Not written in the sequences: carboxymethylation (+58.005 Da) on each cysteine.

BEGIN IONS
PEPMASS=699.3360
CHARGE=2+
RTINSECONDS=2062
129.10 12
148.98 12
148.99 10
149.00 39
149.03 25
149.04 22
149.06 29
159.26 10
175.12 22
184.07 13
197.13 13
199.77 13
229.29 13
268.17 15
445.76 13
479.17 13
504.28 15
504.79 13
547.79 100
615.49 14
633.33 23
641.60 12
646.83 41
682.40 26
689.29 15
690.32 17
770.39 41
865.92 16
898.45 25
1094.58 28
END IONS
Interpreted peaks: y9++ = 547.79 | y11-H2O++ = 646.83 | y6+ = 770.39 | y9+ = 1094.58 | y7+ = 898.45 | y5+ = 633.33 | y1+ = 175.12 | y4+ = 504.28 | PV internal = 197.13
Candidate: SSEPVQHEESIR (prob. 99%)
PTMs: none | Elemental formula: C57H92N18O23 | Monoisotopic mass: 1396.6583 Da | Error: -0.6 ppm | Intensity explained: 47% | Bond coverage: 6 of 11 | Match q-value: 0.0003

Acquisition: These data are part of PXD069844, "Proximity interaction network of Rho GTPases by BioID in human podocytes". Taxon: Homo sapiens. Experimental condition: material: immortalized podocytes, streptavidin pulldown; treatment: BioID bait Cdc42; genotype: wild type. The protease used was trypsin. Spectra from Orbitrap Fusion.